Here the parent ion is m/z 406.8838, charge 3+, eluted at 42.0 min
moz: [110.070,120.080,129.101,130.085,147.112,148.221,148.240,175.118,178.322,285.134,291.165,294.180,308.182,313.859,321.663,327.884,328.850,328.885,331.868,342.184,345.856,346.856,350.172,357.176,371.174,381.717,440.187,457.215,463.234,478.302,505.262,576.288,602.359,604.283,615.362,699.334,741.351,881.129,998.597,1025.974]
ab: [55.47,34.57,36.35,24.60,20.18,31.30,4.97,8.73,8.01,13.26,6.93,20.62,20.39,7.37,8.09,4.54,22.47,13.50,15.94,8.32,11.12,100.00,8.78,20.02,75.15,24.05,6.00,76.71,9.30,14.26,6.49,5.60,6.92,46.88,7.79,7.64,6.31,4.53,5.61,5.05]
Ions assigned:
y1 +K	147.112
y2 +F	294.180
y4 +AL	478.302
y5 +H	615.362
y5(2+)	308.182
y6(2+) +F	381.717
b3 +RNA	342.184
b4 +D	457.215
b5 +F	604.283
b6(2+) +H	371.174
b8(2+) +AL	463.234
y1-H2O	129.101
y1-NH3	130.085
b4-NH3	440.187
a5	576.288
internal-FH	285.134
imm H	110.070
imm F	120.080
Best match: RNADFHALFK, probability 99%
Modifications: none
Formula: C56H83N17O14
Precursor error: -0.8 ppm
Explained intensity: 61%
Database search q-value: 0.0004
Residues whose order the peaks leave open: R1-A3, A7-L8

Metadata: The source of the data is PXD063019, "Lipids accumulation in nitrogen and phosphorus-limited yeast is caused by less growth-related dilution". Species in the dataset: Yarrowia lipolytica and Rhodotorula toruloides. Digestion was done with trypsin. Fragmentation = HCD.